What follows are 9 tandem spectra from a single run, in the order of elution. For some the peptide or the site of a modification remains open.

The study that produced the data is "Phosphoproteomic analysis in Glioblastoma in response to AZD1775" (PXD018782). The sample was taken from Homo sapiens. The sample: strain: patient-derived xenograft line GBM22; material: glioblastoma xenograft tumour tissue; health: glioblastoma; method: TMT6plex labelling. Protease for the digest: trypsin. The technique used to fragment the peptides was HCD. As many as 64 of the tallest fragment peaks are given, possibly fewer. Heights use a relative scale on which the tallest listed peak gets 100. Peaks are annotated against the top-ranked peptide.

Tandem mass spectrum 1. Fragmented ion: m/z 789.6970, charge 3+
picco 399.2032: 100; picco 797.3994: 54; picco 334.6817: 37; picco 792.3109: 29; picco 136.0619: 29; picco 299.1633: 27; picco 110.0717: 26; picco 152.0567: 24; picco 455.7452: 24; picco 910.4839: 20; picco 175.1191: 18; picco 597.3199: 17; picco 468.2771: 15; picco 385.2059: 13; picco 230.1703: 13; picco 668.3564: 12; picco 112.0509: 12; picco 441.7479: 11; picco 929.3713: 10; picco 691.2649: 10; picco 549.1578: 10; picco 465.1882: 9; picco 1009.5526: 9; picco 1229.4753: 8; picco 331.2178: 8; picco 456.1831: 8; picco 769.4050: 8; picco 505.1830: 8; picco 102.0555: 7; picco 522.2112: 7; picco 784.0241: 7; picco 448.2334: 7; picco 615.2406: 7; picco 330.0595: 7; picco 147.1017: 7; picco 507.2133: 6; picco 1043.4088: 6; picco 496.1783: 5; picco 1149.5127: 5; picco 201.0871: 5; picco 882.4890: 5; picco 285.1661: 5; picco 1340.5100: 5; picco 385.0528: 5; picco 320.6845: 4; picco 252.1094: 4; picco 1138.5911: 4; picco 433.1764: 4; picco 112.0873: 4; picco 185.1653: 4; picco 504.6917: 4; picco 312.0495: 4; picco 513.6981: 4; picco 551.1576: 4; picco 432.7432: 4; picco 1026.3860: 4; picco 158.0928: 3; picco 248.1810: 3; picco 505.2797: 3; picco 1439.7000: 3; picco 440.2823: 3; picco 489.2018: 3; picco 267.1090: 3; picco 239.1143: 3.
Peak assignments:
* 175.1191 = y1 +R
* 448.2334 = y3 +C[Carbamidomethyl]I
* 691.2649 = y4 +Y[Phospho]
* 792.3109 = y5 +T
* 929.3713 = y6 +H
* 465.1882 = y6^2
* 1043.4088 = y7 +N
* 522.2112 = y7^2
* 1229.4753 = y9 +GE
* 615.2406 = y9^2
* 331.2178 = b1 +[TMT6plex]-T
* 468.2771 = b2 +H
* 597.3199 = b3 +E
* 299.1633 = b3^2
* 668.3564 = b4 +A
* 334.6817 = b4^2
* 797.3994 = b5 +E
* 399.2032 = b5^2
* 910.4839 = b6 +I
* 455.7452 = b6^2
* 1009.5526 = b7 +V
* 505.2797 = b7^2
* 1138.5911 = b8 +E
* 158.0928 = y1-NH3
* 456.1831 = y6-H2O^2
* 1026.3860 = y7-NH3
* 513.6981 = y7-NH3^2
* 1340.5100 = y10-H2O
* 440.2823 = a2
* 769.4050 = a5
* 882.4890 = a6
* 784.0241 = p-NH3^3
* 201.0871 = int. EA
* 239.1143 = int. HT
* 252.1094 = int. NH
* 267.1090 = int. HE
* 102.0555 = imm E
* 110.0717 = imm H
* 112.0873 = imm R-NH3
* 230.1703 = intact tag
Interpretation: [TMT6plex]-THEAEIVEGENHTY[Phospho]C[Carbamidomethyl]IR
Chance of being right: 99%
Modifications: a TMT 6/10/11-plex tag on the N-terminus, phosphorylation on Y14 and carbamidomethylation on C15
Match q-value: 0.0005
From protein: Filamin-A (FLNA, P21333)
Species: Homo sapiens
Order not shown by the fragments: G9-E10, C15-I16

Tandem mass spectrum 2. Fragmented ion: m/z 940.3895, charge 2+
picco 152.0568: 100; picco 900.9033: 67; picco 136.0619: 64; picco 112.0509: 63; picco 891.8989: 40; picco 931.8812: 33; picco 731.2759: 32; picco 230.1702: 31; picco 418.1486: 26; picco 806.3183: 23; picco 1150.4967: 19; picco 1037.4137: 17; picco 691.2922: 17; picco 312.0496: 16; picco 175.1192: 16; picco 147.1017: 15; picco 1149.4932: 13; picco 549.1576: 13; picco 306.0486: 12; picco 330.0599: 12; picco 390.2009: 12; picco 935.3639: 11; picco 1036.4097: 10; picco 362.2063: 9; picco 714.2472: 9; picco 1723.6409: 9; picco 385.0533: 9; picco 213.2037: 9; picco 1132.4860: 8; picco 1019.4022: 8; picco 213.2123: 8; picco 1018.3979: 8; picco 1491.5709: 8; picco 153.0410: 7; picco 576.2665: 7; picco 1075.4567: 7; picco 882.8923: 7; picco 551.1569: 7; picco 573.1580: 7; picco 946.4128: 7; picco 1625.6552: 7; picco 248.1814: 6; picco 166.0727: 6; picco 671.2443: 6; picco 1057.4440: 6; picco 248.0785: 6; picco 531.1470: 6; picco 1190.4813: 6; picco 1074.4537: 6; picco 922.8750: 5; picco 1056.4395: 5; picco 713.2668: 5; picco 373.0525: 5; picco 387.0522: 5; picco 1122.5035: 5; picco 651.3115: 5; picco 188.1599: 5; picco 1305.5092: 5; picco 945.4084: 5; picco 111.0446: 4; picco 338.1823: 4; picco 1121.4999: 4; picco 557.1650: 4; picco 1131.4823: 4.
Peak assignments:
* 175.1192 = y1 +R
* 418.1486 = y2 +Y[Phospho]
* 731.2759 = y5 +PSE
* 945.4084 = y7 +TI
* 1074.4537 = y8 +E
* 390.2009 = b1 +[TMT6plex]-C[Carbamidomethyl]
* 576.2665 = b3 +GE
* 691.2922 = b4 +D
* 806.3183 = b5 +D
* 935.3639 = b6 +E
* 1036.4097 = b7 +T
* 1149.4932 = b8 +I
* 713.2668 = y5-H2O
* 714.2472 = y5-NH3
* 1056.4395 = y8-H2O
* 1018.3979 = b7-H2O
* 1131.4823 = b8-H2O
* 362.2063 = a1
* 1121.4999 = a8
* 557.1650 = int. PSEY[Phospho]
* 230.1702 = intact tag
* 1019.4022 = b7-H2O 13C
* 1057.4440 = y8-H2O 13C
* 1075.4567 = y8 13C
* 1122.5035 = a8 13C
Interpretation: [TMT6plex]-C[Carbamidomethyl]GEDDETIPSEY[Phospho]R
Chance of being right: 99%
Modifications: a TMT 6/10/11-plex tag on the N-terminus, carbamidomethylation on C1 and phosphorylation on Y12
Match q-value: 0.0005
From protein: Calpastatin (CAST, P20810)
Species: Homo sapiens
Order not shown by the fragments: G2-E3, P9-E11

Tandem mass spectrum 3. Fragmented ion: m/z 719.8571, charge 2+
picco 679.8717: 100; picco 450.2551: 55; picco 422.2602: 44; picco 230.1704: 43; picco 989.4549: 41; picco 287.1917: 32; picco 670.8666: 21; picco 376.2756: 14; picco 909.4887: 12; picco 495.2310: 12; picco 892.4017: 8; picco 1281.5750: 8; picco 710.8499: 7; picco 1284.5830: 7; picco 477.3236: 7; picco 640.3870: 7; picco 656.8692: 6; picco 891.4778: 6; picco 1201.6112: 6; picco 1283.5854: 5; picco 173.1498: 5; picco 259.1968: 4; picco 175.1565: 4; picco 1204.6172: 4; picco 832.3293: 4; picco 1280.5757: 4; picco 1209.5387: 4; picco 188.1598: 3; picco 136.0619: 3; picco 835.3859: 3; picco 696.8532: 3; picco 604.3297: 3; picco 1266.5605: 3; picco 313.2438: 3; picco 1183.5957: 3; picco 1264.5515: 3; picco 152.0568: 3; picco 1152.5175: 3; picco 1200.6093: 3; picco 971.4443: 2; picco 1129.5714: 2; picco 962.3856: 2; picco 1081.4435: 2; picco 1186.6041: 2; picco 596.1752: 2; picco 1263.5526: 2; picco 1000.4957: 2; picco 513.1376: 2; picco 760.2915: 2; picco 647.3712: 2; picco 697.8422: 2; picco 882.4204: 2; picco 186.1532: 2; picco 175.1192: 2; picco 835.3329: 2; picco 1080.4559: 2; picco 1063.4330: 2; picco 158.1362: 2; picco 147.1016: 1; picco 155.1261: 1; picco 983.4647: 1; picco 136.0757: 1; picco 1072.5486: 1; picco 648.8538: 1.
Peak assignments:
* 376.2756 = y1 +K[TMT6plex]
* 477.3236 = y2 +T
* 835.3859 = y4 +DY[Phospho]
* 892.4017 = y5 +G
* 989.4549 = y6 +P
* 495.2310 = y6^2
* 1152.5175 = y7 +Y
* 287.1917 = b1 +[TMT6plex]-G
* 450.2551 = b2 +Y
* 604.3297 = b4 +PG
* 962.3856 = b6 +DY[Phospho]
* 1063.4330 = b7 +T
* 971.4443 = y6-H2O
* 259.1968 = a1
* 422.2602 = a2
* 670.8666 = p-H3PO4^2
* 710.8499 = p-H2O^2
* 513.1376 = int. PGDY[Phospho]
* 136.0757 = imm Y
* 230.1704 = intact tag
Interpretation: [TMT6plex]-GYPGDY[Phospho]TK[TMT6plex]
Chance of being right: 99%
Modifications: a TMT 6/10/11-plex tag on the N-terminus, phosphorylation on Y6 and a TMT 6/10/11-plex tag on K8
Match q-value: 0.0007
From protein: Trifunctional purine biosynthetic protein adenosine-3 (GART, P22102)
Species: Homo sapiens
Order not shown by the fragments: D5-Y6

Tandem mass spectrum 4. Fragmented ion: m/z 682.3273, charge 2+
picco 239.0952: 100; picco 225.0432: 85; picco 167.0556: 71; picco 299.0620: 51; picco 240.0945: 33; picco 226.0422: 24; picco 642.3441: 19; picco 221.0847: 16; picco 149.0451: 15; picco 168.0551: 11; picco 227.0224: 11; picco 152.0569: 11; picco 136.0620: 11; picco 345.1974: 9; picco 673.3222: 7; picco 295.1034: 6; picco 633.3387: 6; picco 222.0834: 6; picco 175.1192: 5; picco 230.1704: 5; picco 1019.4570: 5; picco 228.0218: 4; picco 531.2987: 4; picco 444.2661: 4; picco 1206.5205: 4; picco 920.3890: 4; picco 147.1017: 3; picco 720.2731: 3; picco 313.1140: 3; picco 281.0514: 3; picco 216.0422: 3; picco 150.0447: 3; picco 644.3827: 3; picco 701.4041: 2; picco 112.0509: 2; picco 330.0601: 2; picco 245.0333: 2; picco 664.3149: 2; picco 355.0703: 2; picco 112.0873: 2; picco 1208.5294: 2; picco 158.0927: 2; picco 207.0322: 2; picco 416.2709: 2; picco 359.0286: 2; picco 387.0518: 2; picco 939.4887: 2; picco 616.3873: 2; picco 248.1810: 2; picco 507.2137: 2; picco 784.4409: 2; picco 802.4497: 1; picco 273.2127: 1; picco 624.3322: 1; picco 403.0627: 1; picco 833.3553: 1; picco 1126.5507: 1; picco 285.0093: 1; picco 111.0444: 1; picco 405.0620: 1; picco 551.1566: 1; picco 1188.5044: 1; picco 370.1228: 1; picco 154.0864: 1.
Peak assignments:
* 175.1192 = y1 +R
* 720.2731 = y6
* 833.3553 = y7 +L
* 920.3890 = y8 +S
* 1019.4570 = y9 +V
* 345.1974 = b1 +[TMT6plex]-D
* 444.2661 = b2 +V
* 531.2987 = b3 +S
* 644.3827 = b4 +L
* 701.4041 = b5 +G
* 802.4497 = b6 +T
* 158.0927 = y1-NH3
* 784.4409 = b6-H2O
* 416.2709 = a2
* 616.3873 = a4
* 633.3387 = p-H3PO4^2
* 673.3222 = p-H2O^2
* 112.0873 = imm R-NH3
* 216.0422 = imm Y(ph)
* 230.1704 = intact tag
Interpretation: [TMT6plex]-DVSLGTY[Phospho]GSR
Chance of being right: 90%
Modifications: a TMT 6/10/11-plex tag on the N-terminus and phosphorylation on Y7
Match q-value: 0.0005
From protein: 182 kDa tankyrase-1-binding protein (TNKS1BP1, Q9C0C2)
Species: Homo sapiens
Order not shown by the fragments: Y7-S9

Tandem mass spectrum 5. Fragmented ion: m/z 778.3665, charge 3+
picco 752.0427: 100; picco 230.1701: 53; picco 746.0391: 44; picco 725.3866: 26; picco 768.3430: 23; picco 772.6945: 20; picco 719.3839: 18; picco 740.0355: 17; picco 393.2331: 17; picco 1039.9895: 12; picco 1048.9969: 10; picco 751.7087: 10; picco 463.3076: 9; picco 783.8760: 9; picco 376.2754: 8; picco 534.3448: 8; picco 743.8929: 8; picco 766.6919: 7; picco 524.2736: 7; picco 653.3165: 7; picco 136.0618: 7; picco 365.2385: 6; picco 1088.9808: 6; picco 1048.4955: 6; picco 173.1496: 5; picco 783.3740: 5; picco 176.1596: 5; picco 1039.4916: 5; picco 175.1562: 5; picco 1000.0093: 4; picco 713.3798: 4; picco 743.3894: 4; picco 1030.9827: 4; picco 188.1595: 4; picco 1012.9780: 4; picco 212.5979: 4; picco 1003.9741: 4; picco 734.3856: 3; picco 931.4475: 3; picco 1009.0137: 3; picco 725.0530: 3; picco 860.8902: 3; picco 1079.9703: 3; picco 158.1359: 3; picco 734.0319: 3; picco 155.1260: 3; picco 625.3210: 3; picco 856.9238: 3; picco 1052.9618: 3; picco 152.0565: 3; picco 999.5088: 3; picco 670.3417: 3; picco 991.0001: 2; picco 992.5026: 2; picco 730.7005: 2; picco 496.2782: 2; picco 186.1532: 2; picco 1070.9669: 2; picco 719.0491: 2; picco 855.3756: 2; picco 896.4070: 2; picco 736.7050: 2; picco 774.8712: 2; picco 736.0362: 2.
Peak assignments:
* 376.2754 = y1 +K[TMT6plex]
* 463.3076 = y2 +S
* 534.3448 = y3 +A
* 783.3740 = y8^2
* 393.2331 = b1 +[TMT6plex]-Y
* 524.2736 = b2 +M
* 653.3165 = b3 +E
* 768.3430 = b4 +D
* 855.3756 = b5 +S
* 896.4070 = y10-H2O^2
* 365.2385 = a1
* 496.2782 = a2
* 625.3210 = a3
* 772.6945 = p-NH3^3
* 230.1701 = intact tag
* 783.8760 = y8^2 13C
Interpretation: [TMT6plex]-YMEDSTY[Phospho]Y[Phospho]K[TMT6plex]ASK[TMT6plex]
Chance of being right: 40%
Also possible: [TMT6plex]-YMEDST[Phospho]Y[Phospho]YK[TMT6plex]ASK[TMT6plex] (35%); [TMT6plex]-YMEDST[Phospho]YY[Phospho]K[TMT6plex]ASK[TMT6plex] (20%)
Positional isomers that this scan does not fully resolve.
From protein: Focal adhesion kinase 1 (PTK2, Q05397)
Species: Homo sapiens

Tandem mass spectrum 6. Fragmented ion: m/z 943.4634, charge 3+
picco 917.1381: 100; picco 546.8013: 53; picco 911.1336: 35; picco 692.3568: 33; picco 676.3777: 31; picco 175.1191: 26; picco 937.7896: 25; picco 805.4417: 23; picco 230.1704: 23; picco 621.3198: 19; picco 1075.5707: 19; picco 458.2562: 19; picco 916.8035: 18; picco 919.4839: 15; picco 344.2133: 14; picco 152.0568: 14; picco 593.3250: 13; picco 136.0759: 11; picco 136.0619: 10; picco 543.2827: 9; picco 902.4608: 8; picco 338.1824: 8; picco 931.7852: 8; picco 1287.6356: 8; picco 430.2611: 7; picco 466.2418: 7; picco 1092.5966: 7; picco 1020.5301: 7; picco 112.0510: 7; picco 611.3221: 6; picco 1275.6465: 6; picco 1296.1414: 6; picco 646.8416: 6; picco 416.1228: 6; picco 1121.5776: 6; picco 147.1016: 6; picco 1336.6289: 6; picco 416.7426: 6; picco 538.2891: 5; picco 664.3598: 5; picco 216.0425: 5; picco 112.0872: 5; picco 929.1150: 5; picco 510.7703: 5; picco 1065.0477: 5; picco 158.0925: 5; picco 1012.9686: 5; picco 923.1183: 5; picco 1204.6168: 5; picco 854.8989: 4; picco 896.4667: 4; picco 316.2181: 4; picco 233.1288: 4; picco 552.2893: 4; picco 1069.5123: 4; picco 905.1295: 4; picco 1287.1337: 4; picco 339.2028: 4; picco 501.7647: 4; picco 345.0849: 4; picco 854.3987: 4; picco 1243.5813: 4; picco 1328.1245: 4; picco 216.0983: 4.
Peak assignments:
* 175.1191 = y1 +R
* 338.1824 = y2 +Y
* 466.2418 = y3 +Q
* 676.3777 = y5 +PI
* 416.7426 = y6^2 +R
* 1092.5966 = y8 +PY
* 546.8013 = y8^2
* 611.3221 = y9^2 +E
* 646.8416 = y10^2 +A
* 854.3987 = y13^2 +ATY[Phospho]
* 344.2133 = b1 +[TMT6plex]-N
* 458.2562 = b2 +N
* 621.3198 = b3 +Y
* 692.3568 = b4 +A
* 805.4417 = b5 +L
* 919.4839 = b6 +N
* 1020.5301 = b7 +T
* 1121.5776 = b8 +T
* 158.0925 = y1-NH3
* 1075.5707 = y8-NH3
* 538.2891 = y8-NH3^2
* 1204.6168 = y9-NH3
* 902.4608 = b6-NH3
* 1275.6465 = b10-H2O
* 316.2181 = a1
* 430.2611 = a2
* 593.3250 = a3
* 664.3598 = a4
* 937.7896 = p-NH3^3
* 216.0983 = int. NT
* 339.2028 = int. PIQ
* 345.0849 = int. TY[Phospho]
* 416.1228 = int. ATY[Phospho]
* 112.0872 = imm R-NH3
* 136.0759 = imm Y
* 216.0425 = imm Y(ph)
* 230.1704 = intact tag
* 854.8989 = y13^2 13C
Interpretation: [TMT6plex]-NNYALNTTATY[Phospho]AEPYRPIQYR
Chance of being right: 70%
Also possible: [TMT6plex]-NNYALNTTAT[Phospho]YAEPYRPIQYR (25%)
Positional isomers that this scan does not fully resolve.
From protein: Plakophilin-4 (PKP4, Q99569)
Species: Homo sapiens

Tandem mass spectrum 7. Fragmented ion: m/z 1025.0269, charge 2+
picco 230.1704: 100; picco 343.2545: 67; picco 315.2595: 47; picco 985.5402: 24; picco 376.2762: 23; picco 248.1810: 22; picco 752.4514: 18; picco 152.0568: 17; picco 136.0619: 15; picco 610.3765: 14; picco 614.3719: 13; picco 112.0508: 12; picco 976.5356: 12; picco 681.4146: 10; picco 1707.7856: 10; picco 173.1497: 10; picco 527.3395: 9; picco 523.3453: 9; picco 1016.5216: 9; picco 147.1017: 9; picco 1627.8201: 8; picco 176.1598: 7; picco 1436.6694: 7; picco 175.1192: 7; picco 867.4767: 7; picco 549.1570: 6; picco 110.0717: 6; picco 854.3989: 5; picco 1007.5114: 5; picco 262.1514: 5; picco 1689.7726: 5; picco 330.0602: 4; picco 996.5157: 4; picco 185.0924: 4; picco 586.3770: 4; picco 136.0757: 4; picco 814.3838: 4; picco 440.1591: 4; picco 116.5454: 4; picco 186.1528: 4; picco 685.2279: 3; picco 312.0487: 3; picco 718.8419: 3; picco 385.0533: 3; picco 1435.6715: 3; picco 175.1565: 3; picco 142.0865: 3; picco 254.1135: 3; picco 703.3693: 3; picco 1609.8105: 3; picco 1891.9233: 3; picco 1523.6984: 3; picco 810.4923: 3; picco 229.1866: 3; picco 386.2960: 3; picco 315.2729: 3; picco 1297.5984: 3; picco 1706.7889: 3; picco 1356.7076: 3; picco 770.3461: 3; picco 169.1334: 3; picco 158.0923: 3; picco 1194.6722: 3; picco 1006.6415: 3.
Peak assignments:
* 376.2762 = y1 +K[TMT6plex]
* 523.3453 = y2 +F
* 610.3765 = y3 +S
* 681.4146 = y4 +A
* 752.4514 = y5 +A
* 867.4767 = y6 +D
* 996.5157 = y7 +E
* 1435.6715 = y10 +PVY[Phospho]
* 1706.7889 = y13 +PSS
* 343.2545 = b1 +[TMT6plex]-L
* 527.3395 = b3 +PS
* 614.3719 = b4 +S
* 810.4923 = b6 +PV
* 1297.5984 = b9 +Y[Phospho]ED
* 1689.7726 = y13-NH3
* 315.2595 = a1
* 586.3770 = a4
* 185.0924 = int. PS
* 440.1591 = int. PVY[Phospho]
* 136.0757 = imm Y
* 230.1704 = intact tag
Interpretation: [TMT6plex]-LPSSPVY[Phospho]EDAASFK[TMT6plex]
Chance of being right: 99%
Modifications: a TMT 6/10/11-plex tag on the N-terminus, phosphorylation on Y7 and a TMT 6/10/11-plex tag on K14
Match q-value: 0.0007
From protein: Src substrate cortactin (CTTN, Q14247)
Species: Homo sapiens
Order not shown by the fragments: P2-S3, P5-V6

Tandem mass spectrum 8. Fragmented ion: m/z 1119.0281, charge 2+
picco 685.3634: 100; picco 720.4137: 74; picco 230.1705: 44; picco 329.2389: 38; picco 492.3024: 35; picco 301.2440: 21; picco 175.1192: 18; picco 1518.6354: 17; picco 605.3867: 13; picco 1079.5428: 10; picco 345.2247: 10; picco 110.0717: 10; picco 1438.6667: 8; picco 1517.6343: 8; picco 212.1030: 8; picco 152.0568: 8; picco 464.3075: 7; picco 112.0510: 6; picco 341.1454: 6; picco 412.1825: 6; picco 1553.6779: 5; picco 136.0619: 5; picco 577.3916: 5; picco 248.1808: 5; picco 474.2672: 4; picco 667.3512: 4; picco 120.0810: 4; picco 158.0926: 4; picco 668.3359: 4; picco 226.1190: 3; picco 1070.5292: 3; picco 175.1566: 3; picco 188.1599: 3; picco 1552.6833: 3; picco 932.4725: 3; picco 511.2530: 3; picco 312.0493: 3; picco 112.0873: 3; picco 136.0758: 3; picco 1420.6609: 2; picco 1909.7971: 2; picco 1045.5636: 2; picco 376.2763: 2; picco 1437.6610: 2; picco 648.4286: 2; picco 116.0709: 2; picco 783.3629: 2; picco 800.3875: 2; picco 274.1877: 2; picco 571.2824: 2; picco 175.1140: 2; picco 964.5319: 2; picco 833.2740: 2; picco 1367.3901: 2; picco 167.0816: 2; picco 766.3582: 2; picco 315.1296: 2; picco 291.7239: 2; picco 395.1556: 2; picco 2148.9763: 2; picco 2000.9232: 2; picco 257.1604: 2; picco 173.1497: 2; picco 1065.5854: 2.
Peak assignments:
* 175.1192 = y1 +R
* 274.1877 = y2 +V
* 345.2247 = y3 +A
* 474.2672 = y4 +E
* 685.3634 = y6 +PN
* 800.3875 = y7 +D
* 1517.6343 = y12
* 329.2389 = b1 +[TMT6plex]-V
* 492.3024 = b2 +Y
* 605.3867 = b3 +I
* 720.4137 = b4 +D
* 964.5319 = b6 +PF
* 1065.5854 = b7 +T
* 1437.6610 = b9 +Y[Phospho]E
* 1552.6833 = b10 +D
* 158.0926 = y1-NH3
* 257.1604 = y2-NH3
* 571.2824 = y5-NH3
* 667.3512 = y6-H2O
* 668.3359 = y6-NH3
* 783.3629 = y7-NH3
* 301.2440 = a1
* 464.3075 = a2
* 577.3916 = a3
* 212.1030 = int. PN
* 315.1296 = int. NEA
* 341.1454 = int. PNE
* 412.1825 = int. PNEA
* 511.2530 = int. PNEAV
* 833.2740 = int. PFTY[Phospho]ED
* 112.0873 = imm R-NH3
* 120.0810 = imm F
* 136.0758 = imm Y
* 230.1705 = intact tag
* 1553.6779 = b10 13C
Interpretation: [TMT6plex]-VYIDPFTY[Phospho]EDPNEAVR
Chance of being right: 99%
Modifications: a TMT 6/10/11-plex tag on the N-terminus and phosphorylation on Y8
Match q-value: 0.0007
Order not shown by the fragments: P5-F6, Y8-E9, P11-N12

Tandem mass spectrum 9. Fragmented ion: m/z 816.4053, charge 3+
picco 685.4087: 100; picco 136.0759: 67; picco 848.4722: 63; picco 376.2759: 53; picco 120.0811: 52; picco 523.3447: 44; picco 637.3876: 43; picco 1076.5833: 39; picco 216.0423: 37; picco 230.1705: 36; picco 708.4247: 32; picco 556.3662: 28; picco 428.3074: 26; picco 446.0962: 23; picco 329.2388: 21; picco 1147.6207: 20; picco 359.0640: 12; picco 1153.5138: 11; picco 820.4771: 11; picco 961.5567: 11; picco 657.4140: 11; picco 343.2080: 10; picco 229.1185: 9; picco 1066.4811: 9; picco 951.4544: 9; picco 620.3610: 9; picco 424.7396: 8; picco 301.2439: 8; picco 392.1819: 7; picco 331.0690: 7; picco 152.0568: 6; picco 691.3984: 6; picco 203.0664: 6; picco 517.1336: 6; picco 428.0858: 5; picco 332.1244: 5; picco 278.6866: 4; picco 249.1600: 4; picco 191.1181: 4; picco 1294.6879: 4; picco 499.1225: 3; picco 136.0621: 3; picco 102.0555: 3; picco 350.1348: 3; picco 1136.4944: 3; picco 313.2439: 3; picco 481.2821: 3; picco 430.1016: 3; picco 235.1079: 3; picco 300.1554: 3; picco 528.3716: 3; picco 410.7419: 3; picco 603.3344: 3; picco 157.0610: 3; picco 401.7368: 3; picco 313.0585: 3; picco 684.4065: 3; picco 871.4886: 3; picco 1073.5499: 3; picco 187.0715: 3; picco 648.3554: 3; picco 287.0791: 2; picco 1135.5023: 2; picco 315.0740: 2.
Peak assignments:
* 376.2759 = y1 +K[TMT6plex]
* 523.3447 = y2 +F
* 637.3876 = y3 +N
* 708.4247 = y4 +A
* 951.4544 = y5 +Y[Phospho]
* 1066.4811 = y6 +D
* 1153.5138 = y7 +S
* 329.2388 = b1 +[TMT6plex]-V
* 428.3074 = b2 +V
* 556.3662 = b3 +Q
* 685.4087 = b4 +E
* 848.4722 = b5 +Y
* 961.5567 = b6 +I
* 1076.5833 = b7 +D
* 1147.6207 = b8 +A
* 1294.6879 = b9 +F
* 620.3610 = y3-NH3
* 691.3984 = y4-NH3
* 1135.5023 = y7-H2O
* 1136.4944 = y7-NH3
* 301.2439 = a1
* 528.3716 = a3
* 657.4140 = a4
* 820.4771 = a5
* 187.0715 = int. DA
* 203.0664 = int. SD
* 229.1185 = int. ID
* 235.1079 = int. FS
* 287.0791 = int. Y[Phospho]A-CO
* 300.1554 = int. IDA
* 315.0740 = int. Y[Phospho]A
* 331.0690 = int. DY[Phospho]-CO
* 332.1244 = int. FSD-H2O
* 350.1348 = int. FSD
* 359.0640 = int. DY[Phospho]
* 392.1819 = int. YID
* 428.0858 = int. SDY[Phospho]-H2O
* 430.1016 = int. DY[Phospho]A
* 446.0962 = int. SDY[Phospho]
* 517.1336 = int. SDY[Phospho]A
* 102.0555 = imm E
* 120.0811 = imm F
* 136.0759 = imm Y
* 216.0423 = imm Y(ph)
* 230.1705 = intact tag
Interpretation: [TMT6plex]-VVQEYIDAFSDY[Phospho]ANFK[TMT6plex]
Chance of being right: 99%
Modifications: a TMT 6/10/11-plex tag on the N-terminus, phosphorylation on Y12 and a TMT 6/10/11-plex tag on K16
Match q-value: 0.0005
From protein: Receptor-type tyrosine-protein phosphatase alpha (PTPRA, P18433)
Species: Homo sapiens
Order not shown by the fragments: none